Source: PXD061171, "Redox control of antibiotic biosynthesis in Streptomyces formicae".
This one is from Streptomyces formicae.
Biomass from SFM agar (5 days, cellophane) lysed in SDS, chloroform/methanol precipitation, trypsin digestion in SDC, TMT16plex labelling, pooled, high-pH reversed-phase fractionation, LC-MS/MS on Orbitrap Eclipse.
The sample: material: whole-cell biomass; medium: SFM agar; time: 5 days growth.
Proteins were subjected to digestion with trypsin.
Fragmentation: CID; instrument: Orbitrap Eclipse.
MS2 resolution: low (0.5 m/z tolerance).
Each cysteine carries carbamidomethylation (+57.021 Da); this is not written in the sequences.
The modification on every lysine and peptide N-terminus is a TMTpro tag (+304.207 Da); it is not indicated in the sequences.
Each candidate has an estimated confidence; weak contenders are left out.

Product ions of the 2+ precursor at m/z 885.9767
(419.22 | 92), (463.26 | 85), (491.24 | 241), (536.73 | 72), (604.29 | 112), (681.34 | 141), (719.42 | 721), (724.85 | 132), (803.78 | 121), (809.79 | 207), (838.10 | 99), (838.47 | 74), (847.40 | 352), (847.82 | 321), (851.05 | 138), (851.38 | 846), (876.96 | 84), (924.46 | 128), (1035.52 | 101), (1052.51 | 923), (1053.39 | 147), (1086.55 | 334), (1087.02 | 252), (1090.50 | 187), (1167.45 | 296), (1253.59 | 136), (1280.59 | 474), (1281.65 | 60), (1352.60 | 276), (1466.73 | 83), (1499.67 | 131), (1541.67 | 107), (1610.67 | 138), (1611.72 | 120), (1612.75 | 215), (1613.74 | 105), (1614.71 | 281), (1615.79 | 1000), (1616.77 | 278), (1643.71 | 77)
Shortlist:
1) WLDQGSVYVFPR (confidence 0.99)
PTMs: only the fixed ones
Monoisotopic mass: 1769.9425 Da
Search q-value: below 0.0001
From protein: Acyl carrier protein (KY5_7991, A0A291QMS7)
Taxon: Streptomyces formicae
Observed mass: 1769.939 Da
Residues the ladder does not order: G5-V7, P11-R12
Peak annotations:
419.22 y3
681.34 y5
924.46 y8
1052.51 y9
1167.45 y10
1280.59 y11
491.24 b1
604.29 b2
719.42 b3
847.40 b4
1090.50 b7
1253.59 b8
1352.60 b9
1499.67 b10
1035.52 y9-17
463.26 a1
876.96 prec-18^2
1053.39 y9 M+1
1281.65 y11 M+1